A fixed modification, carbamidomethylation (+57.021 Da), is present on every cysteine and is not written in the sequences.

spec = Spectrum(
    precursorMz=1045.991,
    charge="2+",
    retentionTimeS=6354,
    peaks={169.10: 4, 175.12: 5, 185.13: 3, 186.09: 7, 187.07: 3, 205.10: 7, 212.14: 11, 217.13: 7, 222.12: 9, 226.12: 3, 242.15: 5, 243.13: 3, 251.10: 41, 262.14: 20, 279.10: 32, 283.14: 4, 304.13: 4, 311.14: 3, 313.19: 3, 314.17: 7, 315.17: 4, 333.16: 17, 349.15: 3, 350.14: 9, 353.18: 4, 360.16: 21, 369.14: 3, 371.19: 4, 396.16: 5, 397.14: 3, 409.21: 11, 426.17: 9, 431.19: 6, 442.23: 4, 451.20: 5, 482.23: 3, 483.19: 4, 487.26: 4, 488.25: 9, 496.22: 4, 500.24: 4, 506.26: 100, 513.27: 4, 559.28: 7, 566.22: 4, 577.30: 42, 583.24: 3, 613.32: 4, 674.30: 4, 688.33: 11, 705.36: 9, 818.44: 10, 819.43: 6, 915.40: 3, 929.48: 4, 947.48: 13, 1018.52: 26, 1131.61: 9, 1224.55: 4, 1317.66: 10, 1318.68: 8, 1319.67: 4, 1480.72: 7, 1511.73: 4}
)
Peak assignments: 262.14 (y2 +DK), 409.21 (y3 +F), 506.26 (y4 +P), 577.30 (y5 +A), 705.36 (y6 +Q), 818.44 (y7 +L), 947.48 (y8 +E), 1018.52 (y9 +A), 1131.61 (y10 +I), 1317.66 (y12 +GE), 1480.72 (y13 +Y), 279.10 (b2 +DY), 426.17 (b3 +F), 483.19 (b4 +G), 488.25 (y4-H2O), 559.28 (y5-H2O), 688.33 (y6-NH3), 929.48 (y8-H2O), 251.10 (a2), 169.10 (int. AP), 185.13 (int. IA), 186.09 (int. GQ), 187.07 (int. GE), 205.10 (int. FG), 242.15 (int. LQ), 243.13 (int. EI), 283.14 (int. YF-CO), 311.14 (int. YF), 313.19 (int. LQA), 314.17 (int. EIA), 333.16 (int. FGQ), 349.15 (int. GQY), 350.14 (int. YGE), 353.18 (int. ELQ-H2O), 360.16 (int. PFD), 371.19 (int. ELQ), 431.19 (int. APFD), 442.23 (int. AELQ), 496.22 (int. YFGQ)
Best hit: DYFGQYGEIAELQAPFDK [0.99]
PTMs: none
Formula: C97H135N21O31
Theoretical neutral mass: 2089.9633 Da
Intensity explained: 80%
Bond coverage: 14 of 17

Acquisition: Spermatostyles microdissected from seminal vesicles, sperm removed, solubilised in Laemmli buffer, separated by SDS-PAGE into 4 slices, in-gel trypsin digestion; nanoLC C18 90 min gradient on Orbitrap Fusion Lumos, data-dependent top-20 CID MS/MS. The sample: organism: Cuerna striata; material: spermatostyles (pooled from several males); extract: SDS-PAGE gel slice, in-gel tryptic digest; fraction: gel slice 4. Proteolysis: trypsin. Spectra from Orbitrap Fusion Lumos.